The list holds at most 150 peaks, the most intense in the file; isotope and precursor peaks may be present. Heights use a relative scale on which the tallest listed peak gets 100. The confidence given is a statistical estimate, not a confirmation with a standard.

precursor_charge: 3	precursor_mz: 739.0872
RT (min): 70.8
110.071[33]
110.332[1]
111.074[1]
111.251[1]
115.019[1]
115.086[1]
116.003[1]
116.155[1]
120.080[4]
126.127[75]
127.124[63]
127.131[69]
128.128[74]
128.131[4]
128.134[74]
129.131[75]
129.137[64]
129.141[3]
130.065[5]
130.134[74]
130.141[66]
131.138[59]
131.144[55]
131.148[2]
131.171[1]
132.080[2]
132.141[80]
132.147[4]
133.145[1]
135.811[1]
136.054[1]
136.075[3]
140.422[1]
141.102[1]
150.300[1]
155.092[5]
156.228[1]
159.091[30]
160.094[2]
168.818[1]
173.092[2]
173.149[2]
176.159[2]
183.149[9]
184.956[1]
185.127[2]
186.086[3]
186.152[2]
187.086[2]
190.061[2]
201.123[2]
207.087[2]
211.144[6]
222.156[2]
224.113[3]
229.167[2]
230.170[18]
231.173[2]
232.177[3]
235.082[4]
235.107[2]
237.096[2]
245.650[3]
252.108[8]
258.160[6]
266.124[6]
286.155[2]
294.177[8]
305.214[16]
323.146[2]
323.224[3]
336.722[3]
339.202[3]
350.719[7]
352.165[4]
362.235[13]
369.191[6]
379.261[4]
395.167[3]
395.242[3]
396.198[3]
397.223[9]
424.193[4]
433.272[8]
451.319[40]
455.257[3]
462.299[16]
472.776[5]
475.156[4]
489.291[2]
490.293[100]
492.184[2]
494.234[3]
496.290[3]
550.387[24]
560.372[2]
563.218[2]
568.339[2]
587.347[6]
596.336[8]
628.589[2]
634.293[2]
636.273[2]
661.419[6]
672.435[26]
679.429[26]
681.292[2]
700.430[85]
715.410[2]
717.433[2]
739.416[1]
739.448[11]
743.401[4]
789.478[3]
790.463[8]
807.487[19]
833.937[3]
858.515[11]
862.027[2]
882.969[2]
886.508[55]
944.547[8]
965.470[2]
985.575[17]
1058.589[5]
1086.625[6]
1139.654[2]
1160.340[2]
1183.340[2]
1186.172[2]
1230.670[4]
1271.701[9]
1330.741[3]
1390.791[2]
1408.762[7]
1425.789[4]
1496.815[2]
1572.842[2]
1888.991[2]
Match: (+304.21)-GQPIWVTANHQEVK(+304.21), 99%
Chemical formula: C88[13C]14H161N23[15N]4O27
Theoretical neutral mass: 2214.2406 Da
Error: -0.4 ppm
Explained intensity: 88%
Backbone bonds with an ion: 13 of 13
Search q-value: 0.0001
From protein: Ectonucleotide pyrophosphatase/phosphodiesterase family member 1 (Enpp1, P06802)
Protein positions: 285-298
Protein's organism: Mus musculus
Measured neutral mass: 2214.240 Da
Identified fragments: 490.293: b2; 700.430: b4; 132.141: reporter ion; 126.127: reporter ion; 129.131: reporter ion; 128.134: reporter ion; 128.128: reporter ion; 130.134: reporter ion; 127.131: reporter ion; 130.141: reporter ion; 129.137: reporter ion; 127.124: reporter ion; 131.138: reporter ion; 886.508: b5; 131.144: reporter ion; 451.319: y1; 110.071: imm(H); 159.091: imm(W); 679.429: y3; 672.435: a4; 550.387: y2; 807.487: y4; 985.575: b6; 462.299: a2; 305.214: whole tag; 362.235: b1; 858.515: a5; 1271.701: b9; 183.149: internal PI-CO; 397.223: internal PIW; 252.108: internal NH; 790.463: y4-NH3; 944.547: y5; 1408.762: b10; 587.347: b3; 661.419: y3-H2O; 211.144: internal PI; 258.160: internal WV-CO; 1086.625: b7; 266.124: internal HQ; 1058.589: y6; 472.776: y5++; 424.193: internal TANH; 1230.670: y8; 128.131: reporter ion; 132.147: reporter ion; 496.290: internal PIWV; 395.167: internal HQE; 339.202: internal QPI; 129.141: reporter ion; 494.234: internal HQEV; 224.113: internal NH-CO; 789.478: y4-H2O; 395.242: y4-H2O++; 186.086: internal AN; 160.094: imm(W) isotope; 131.148: reporter ion; 323.146: internal ANH; 201.123: internal VT; 286.155: internal WV; 1139.654: b8-H2O; 882.969: b13++; 173.092: internal TA; 133.145: reporter ion; 111.074: imm(H) isotope

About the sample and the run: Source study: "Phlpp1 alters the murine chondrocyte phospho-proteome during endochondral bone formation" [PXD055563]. Sample: Mus musculus. Recorded for this sample: material: chondrocytes; extract: total protein (unenriched); fraction: 10. The proteins were cleaved with trypsin. What were the spectra measured on? Orbitrap Fusion Lumos.